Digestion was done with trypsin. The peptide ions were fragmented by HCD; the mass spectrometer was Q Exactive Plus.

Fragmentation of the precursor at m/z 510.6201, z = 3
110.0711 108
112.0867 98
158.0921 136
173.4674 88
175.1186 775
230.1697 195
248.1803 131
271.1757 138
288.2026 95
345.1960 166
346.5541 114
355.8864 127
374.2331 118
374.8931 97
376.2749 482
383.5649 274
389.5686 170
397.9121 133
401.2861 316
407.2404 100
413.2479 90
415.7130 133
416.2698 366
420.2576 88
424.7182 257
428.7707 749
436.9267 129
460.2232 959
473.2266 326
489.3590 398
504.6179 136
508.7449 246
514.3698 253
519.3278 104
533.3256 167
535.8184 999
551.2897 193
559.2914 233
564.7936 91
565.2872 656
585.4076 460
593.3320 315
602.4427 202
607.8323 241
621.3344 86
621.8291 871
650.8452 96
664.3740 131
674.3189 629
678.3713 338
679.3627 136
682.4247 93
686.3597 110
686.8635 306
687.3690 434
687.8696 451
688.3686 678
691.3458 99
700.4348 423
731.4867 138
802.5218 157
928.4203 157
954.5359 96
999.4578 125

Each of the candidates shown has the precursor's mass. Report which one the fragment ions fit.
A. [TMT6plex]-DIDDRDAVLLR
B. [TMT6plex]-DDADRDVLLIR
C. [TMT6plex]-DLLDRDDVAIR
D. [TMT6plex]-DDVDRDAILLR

The peptide is [TMT6plex]-DDVDRDAILLR (D). b and y ions matched to peaks: 8 for A, 12 for B, 7 for C and 19 for D.

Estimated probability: 0.99
Matched peaks:
ion	m/z
y1	175.1186
y2	288.2026
y3	401.2861
y4	514.3698
y5	585.4076
y6	700.4348
y7 2+	428.7707
y9 2+	535.8184
y10 2+	593.3320
b1	345.1960
b2	460.2232
b3	559.2914
b4	674.3189
b5 2+	415.7130
b6 2+	473.2266
b7 2+	508.7449
b8 2+	565.2872
b9 2+	621.8291
b10 2+	678.3713
y1-NH3	158.0921
y2-NH3	271.1757
y6-H2O	682.4247
y7-NH3 2+	420.2576
y8-NH3	954.5359
b6-NH3	928.4203
b7-NH3	999.4578
prec-H2O 3+	504.6179
imm. R-NH3	112.0867
intact tag	230.1697